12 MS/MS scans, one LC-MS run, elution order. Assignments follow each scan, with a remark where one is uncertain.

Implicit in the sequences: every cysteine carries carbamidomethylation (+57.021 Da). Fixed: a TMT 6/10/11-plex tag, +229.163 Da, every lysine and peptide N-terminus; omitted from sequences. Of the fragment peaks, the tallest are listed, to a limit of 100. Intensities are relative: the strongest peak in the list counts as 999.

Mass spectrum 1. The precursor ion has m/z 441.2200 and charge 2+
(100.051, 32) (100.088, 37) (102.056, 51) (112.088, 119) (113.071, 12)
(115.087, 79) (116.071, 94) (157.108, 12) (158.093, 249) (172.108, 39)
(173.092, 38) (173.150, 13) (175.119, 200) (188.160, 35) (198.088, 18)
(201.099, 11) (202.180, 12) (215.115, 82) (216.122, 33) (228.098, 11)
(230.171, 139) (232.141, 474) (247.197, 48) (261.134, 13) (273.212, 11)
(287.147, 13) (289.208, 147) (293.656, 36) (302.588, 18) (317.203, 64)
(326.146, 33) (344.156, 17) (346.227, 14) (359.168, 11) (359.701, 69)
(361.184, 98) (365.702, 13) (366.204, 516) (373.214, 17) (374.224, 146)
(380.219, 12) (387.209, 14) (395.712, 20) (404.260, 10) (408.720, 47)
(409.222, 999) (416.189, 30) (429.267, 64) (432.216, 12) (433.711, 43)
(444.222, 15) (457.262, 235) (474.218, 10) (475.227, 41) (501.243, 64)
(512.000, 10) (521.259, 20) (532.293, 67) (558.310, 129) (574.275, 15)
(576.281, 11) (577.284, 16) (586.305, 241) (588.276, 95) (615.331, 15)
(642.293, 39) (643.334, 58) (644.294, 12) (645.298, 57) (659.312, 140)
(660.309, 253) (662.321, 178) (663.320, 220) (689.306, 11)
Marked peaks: none
First choice: unassigned

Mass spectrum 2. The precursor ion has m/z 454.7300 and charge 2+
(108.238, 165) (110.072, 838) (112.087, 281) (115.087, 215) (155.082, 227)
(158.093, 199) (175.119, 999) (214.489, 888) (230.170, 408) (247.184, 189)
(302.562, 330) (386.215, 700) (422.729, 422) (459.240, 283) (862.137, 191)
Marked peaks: none
First choice: no peptide assigned

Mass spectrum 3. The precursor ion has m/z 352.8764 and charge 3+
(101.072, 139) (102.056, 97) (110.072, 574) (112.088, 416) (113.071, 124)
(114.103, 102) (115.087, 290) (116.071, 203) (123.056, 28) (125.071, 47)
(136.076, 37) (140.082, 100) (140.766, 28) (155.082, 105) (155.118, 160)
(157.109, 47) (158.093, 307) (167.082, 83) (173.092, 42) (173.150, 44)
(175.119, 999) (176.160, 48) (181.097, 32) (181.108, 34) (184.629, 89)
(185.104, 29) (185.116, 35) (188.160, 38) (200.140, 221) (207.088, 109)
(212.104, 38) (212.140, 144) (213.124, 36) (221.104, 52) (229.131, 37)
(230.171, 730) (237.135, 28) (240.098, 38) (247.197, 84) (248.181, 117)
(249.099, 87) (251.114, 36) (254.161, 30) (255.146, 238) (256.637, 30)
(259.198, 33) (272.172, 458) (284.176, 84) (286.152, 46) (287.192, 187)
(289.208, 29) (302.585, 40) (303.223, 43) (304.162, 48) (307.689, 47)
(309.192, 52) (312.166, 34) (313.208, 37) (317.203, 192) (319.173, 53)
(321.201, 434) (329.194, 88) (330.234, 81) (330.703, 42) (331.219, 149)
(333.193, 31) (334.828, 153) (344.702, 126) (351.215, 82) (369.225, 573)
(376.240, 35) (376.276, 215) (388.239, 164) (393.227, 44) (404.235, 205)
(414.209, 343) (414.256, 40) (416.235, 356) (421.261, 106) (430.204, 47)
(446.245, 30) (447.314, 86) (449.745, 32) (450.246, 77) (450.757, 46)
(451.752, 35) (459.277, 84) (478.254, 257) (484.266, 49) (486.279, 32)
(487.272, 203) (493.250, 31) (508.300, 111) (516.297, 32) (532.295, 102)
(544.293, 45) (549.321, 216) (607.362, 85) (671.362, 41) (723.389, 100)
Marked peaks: Q immonium = 101.072; R-NH3 immonium = 112.088; y1-H2O = 157.109; y1-NH3 = 158.093; y1 = 175.119; y3²⁺ = 185.116; tag ion = 230.171; y2-H2O = 254.161; y2-NH3 = 255.146; y2 = 272.172; a1 = 289.208; b1 = 317.203; b4²⁺ = 344.702; y3-H2O = 351.215; y3 = 369.225; a2 = 376.240; b5²⁺ = 393.227; b2 = 404.235; y4-NH3 = 508.300; b3 = 532.295; b4-NH3 = 671.362; y6-NH3 = 723.389
First choice: SSQRPPR, strong, 85%
Theoretical neutral mass: 1055.6039 Da
Error: +3.3 ppm
Explained intensity: 40%
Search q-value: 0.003
Protein match: Myosin IF (Myo1f, Q8CG29)

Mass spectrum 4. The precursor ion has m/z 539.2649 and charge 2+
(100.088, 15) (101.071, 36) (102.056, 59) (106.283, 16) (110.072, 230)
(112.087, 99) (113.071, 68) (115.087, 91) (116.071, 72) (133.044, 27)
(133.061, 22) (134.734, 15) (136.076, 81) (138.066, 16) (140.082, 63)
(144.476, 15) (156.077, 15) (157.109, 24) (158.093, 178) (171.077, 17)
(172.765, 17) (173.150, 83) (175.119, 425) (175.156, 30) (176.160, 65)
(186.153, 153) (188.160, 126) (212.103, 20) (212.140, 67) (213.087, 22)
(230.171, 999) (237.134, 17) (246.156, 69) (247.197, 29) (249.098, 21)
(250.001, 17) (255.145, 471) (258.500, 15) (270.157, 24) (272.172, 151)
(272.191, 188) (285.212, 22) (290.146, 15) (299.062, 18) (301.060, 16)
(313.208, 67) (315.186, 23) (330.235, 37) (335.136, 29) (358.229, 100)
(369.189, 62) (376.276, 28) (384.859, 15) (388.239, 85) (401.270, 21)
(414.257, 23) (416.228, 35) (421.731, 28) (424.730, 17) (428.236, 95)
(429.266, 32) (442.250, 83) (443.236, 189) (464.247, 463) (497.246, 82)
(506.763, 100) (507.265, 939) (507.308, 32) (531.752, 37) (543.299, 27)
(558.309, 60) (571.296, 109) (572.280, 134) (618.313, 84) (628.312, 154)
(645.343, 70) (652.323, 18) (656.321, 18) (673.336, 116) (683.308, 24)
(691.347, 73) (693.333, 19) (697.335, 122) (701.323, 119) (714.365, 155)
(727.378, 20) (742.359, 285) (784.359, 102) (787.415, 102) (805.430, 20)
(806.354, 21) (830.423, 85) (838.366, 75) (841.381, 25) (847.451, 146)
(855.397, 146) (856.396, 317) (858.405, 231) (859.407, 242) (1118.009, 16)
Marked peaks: E immonium = 102.056; R-NH3 immonium = 112.087; y1-H2O = 157.109; y1-NH3 = 158.093; y1 = 175.119; tag ion = 230.171; y2-NH3 = 255.145; y2 = 272.172; y3-NH3 = 369.189; b2-CH4SO = 442.250; y4 = 443.236; precursor-CH4SO²⁺ = 507.265; b3-CH4SO = 571.296; y5 = 572.280; b4-CH4SO = 628.312; y6-H2O = 683.308; y6 = 701.323; b5-CH4SO = 742.359; b5 = 806.354
First choice: M[+15.9949]EEGNPR, strong, 85%
Theoretical neutral mass: 1076.5123 Da
Error: +2.7 ppm
Explained intensity: 45%
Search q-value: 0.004
Protein match: Serine incorporator 3 (Serinc3, Q9QZI9)

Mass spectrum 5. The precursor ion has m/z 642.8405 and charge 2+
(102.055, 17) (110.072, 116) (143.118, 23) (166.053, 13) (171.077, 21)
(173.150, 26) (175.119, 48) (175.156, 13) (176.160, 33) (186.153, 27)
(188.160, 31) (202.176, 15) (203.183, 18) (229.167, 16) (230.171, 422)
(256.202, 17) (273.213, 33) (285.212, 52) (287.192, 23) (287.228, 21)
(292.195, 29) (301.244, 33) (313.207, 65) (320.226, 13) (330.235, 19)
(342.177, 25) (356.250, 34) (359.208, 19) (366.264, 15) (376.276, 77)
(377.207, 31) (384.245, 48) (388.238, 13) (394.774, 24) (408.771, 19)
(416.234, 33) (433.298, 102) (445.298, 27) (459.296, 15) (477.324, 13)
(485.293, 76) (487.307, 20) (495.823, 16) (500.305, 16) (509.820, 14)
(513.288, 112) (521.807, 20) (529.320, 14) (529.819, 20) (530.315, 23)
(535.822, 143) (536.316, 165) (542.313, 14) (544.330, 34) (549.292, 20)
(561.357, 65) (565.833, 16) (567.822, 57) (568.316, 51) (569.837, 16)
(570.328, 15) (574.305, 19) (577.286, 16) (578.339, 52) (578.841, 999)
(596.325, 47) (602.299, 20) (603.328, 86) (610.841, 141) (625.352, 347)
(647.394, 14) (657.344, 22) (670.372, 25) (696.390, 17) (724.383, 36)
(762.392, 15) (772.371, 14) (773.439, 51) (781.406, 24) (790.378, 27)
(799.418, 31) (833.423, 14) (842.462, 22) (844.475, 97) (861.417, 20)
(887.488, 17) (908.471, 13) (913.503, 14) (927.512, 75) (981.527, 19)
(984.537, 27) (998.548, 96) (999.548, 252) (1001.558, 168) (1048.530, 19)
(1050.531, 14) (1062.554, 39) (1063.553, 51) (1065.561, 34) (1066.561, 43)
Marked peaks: E immonium = 102.055; tag ion = 230.171; y1 = 376.276; b1 = 377.207; b2-CH4SO = 384.245; y2 = 433.298; b3-CH4SO = 513.288; y3-NH3 = 544.330; a3 = 549.292; y3 = 561.357; b3 = 577.286; precursor-CH4SO²⁺ = 610.841; y5-CH4SO = 773.439; y6-CH4SO = 844.475; y6 = 908.471
First choice: M[+15.9949]AEM[+15.9949]QGK, moderate, 65%

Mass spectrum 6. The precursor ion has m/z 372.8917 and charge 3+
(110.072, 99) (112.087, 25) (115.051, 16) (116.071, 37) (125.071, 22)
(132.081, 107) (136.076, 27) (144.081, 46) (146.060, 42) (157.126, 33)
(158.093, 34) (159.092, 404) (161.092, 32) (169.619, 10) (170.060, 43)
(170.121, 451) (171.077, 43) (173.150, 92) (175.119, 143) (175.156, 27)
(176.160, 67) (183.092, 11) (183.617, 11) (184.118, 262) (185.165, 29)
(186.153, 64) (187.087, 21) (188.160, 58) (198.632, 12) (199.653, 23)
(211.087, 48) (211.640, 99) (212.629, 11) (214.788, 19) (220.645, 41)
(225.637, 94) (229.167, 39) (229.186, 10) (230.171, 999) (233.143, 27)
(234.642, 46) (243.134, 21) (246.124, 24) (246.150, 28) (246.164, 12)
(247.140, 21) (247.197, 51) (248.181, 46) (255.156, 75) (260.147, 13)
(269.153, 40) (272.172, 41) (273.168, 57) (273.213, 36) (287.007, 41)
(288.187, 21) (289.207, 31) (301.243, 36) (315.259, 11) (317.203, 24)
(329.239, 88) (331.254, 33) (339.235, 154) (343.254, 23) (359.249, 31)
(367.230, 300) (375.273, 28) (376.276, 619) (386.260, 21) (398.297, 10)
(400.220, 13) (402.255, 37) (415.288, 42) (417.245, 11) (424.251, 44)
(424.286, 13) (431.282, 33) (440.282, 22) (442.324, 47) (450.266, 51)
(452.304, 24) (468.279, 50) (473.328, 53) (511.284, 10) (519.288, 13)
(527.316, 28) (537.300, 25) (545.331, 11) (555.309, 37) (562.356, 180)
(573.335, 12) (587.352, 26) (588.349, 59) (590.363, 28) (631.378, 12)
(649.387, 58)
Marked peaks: none
First choice: no confident match

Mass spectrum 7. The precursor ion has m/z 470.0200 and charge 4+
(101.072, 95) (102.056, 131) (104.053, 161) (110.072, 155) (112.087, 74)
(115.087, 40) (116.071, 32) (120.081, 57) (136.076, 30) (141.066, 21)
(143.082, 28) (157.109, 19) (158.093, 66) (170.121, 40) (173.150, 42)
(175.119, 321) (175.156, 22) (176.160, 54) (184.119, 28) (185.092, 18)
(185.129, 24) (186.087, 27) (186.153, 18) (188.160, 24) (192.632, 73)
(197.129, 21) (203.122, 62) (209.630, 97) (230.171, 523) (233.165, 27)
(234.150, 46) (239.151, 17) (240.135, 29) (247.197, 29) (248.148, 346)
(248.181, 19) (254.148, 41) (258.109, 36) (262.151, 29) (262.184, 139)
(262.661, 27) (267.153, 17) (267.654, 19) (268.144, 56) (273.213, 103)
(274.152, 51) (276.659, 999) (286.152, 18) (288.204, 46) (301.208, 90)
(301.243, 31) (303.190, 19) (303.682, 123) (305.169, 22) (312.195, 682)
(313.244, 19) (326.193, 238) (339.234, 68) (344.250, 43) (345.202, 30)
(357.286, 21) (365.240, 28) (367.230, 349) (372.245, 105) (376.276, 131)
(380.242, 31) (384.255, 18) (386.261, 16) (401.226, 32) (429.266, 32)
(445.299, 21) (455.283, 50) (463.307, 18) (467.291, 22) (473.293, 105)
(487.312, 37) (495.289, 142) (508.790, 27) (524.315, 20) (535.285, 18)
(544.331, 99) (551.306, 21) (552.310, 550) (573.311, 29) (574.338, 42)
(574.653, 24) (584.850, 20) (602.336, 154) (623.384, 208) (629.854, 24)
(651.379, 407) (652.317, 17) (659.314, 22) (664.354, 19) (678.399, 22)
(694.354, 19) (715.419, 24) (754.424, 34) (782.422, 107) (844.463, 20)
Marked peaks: none
First choice: no confident match

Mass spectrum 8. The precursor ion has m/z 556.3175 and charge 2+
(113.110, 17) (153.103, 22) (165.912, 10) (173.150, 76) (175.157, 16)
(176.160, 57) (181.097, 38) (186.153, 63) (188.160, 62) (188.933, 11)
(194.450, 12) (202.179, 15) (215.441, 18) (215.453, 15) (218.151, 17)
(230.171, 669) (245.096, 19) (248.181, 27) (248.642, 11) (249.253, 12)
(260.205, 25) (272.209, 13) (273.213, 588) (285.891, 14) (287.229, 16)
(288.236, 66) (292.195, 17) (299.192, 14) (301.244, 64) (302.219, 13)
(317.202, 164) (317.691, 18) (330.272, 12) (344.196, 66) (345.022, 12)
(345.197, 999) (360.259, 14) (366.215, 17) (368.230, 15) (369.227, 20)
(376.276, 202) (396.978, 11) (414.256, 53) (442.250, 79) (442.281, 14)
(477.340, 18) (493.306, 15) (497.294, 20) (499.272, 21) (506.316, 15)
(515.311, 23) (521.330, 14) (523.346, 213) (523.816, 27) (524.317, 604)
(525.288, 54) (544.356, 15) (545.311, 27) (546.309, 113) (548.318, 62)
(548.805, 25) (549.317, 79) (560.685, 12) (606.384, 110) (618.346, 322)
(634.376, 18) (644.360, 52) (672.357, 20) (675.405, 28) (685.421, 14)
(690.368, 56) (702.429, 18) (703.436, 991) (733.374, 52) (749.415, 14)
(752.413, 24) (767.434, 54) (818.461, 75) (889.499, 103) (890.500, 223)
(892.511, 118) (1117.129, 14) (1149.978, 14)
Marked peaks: none
First choice: not identified

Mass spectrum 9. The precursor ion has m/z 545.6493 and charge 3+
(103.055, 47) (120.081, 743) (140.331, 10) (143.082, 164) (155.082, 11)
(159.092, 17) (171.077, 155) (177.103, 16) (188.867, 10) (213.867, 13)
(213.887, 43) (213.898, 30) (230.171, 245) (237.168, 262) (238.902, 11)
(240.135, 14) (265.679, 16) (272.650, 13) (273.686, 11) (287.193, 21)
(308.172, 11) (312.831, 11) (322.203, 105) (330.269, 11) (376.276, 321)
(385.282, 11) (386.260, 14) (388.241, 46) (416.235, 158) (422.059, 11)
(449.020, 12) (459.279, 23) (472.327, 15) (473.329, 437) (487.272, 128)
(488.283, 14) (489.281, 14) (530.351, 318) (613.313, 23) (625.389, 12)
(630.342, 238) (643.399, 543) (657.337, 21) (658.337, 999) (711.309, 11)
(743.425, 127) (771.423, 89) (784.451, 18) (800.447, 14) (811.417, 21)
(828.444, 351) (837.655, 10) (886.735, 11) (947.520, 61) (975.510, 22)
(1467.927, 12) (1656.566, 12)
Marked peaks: none
First choice: no peptide assigned

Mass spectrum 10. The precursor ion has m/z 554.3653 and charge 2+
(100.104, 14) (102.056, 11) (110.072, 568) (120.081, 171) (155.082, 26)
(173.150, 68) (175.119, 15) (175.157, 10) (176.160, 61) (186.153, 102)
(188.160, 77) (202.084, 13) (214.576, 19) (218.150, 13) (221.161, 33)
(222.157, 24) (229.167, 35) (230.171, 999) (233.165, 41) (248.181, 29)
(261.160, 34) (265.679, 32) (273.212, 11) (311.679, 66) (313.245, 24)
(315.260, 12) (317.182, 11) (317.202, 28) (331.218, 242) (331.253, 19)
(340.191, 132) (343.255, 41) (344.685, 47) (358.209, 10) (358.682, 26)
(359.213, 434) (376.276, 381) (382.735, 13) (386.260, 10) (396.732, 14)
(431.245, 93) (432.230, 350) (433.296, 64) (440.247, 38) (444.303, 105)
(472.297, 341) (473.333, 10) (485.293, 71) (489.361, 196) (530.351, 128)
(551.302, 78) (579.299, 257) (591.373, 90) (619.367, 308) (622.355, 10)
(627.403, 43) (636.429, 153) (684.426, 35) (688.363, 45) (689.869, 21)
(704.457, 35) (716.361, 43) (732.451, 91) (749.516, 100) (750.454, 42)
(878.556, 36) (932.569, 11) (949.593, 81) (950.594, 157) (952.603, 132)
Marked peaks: none
First choice: no peptide assigned

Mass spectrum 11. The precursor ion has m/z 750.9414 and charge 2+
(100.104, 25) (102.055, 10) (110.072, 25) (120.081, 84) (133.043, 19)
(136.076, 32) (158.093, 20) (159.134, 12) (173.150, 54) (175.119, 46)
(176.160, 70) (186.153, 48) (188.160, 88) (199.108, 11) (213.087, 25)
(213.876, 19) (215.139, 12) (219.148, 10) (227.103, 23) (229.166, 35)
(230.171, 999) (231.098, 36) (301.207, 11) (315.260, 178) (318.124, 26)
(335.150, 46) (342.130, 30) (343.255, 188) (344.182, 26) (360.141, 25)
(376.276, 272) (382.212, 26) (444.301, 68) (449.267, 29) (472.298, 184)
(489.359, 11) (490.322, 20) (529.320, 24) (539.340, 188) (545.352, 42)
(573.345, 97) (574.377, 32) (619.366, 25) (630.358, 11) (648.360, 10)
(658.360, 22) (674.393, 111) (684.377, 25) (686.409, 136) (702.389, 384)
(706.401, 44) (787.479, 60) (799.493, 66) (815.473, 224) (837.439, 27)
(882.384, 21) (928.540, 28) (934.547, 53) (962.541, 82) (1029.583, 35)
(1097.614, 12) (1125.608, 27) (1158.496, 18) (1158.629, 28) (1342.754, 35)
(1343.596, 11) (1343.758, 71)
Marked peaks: none
First choice: unassigned

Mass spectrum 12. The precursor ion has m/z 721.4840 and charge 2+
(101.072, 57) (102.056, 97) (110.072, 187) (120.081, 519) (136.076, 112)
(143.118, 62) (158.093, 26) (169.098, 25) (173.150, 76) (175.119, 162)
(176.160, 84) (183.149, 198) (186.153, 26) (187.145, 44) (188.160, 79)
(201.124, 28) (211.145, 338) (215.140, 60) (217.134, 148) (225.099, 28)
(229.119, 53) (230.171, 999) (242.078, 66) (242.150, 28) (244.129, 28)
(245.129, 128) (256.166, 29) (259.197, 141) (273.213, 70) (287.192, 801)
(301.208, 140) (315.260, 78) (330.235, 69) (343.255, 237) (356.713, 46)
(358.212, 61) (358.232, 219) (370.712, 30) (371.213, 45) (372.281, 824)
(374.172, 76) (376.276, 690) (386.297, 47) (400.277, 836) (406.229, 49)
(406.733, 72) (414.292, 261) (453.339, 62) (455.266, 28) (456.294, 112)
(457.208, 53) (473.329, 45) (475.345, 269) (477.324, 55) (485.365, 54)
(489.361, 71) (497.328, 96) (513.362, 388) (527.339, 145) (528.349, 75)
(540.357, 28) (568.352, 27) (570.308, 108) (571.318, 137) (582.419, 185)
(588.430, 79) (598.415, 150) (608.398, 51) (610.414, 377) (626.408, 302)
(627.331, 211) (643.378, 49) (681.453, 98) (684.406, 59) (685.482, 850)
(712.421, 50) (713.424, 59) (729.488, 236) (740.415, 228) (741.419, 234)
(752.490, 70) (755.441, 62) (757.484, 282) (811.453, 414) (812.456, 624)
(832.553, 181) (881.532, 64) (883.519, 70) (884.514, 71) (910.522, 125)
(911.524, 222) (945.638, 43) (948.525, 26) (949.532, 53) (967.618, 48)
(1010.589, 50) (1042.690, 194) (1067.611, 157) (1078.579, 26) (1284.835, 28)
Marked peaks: none
First choice: unknown
Seems to contain ions of: ALVPAAELLDSGVISHELYQQLQR/4 at m/z 720.65, with y1 = 175.119; b2 = 414.292; b3 = 513.362; b4 = 610.414; b5 = 681.453; b6 = 752.490; b7 = 881.532; y7 = 948.525

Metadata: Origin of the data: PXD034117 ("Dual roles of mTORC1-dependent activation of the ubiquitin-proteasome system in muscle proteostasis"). The sample analysed here came from Mus musculus. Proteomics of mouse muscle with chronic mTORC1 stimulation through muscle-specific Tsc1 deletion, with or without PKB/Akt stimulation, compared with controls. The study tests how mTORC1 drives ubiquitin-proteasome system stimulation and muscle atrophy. The sample: material: skeletal muscle. Peptides were generated by digestion with trypsin. The measurements were made on Q Exactive HF.